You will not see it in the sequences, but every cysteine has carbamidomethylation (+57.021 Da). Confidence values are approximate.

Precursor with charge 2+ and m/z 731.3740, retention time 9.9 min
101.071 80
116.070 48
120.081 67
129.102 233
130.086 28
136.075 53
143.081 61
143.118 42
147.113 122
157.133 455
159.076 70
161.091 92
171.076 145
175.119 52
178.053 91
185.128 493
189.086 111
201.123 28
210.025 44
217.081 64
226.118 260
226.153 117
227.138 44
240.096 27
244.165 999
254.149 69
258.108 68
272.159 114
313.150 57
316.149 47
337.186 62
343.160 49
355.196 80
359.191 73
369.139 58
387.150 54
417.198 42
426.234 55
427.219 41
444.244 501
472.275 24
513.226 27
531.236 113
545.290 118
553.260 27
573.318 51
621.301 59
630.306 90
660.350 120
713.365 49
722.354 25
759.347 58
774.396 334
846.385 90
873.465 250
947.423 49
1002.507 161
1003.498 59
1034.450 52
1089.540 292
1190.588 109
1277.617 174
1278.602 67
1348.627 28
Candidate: LASTSEVNSTLDPK (99%)
Mods: none
Theoretical neutral mass: 1460.7359 Da
Explained intensity: 67%
Bond coverage: 12 of 13
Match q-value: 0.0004
Precursor neutral mass: 1460.733 Da
Order not shown by the fragments: L1-A2
Annotated peaks: 129.102 y1-H2O | 130.086 y1-NH3 | 147.113 y1 | 157.133 a2 | 159.076 int(AS) | 161.091 int(ST-CO) | 171.076 int(ST-H2O) | 185.128 b2 | 189.086 int(ST) | 217.081 int(SE) | 226.153 y2-H2O | 227.138 y2-NH3 | 244.165 y2 | 254.149 b3-H2O | 272.159 b3 | 316.149 int(SEV) | 343.160 int(EVN) | 355.196 b4-H2O | 359.191 y3 | 417.198 int(TSEV) | 427.219 int(TLDP) | 472.275 y4 | 573.318 y5 | 630.306 y12-H2O^2 | 660.350 y6 | 774.396 y7 | 873.465 y8 | 1002.507 y9 | 1089.540 y10 | 1190.588 y11 | 1277.617 y12

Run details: The study covers Dictyostelium discoideum and Salmonella enterica subsp. enterica serovar Typhimurium str. 14028S. The sample: fraction: gel slice 3. The peptides come from proteins digested with trypsin. MS2 spectra: HCD, acquired on Q Exactive.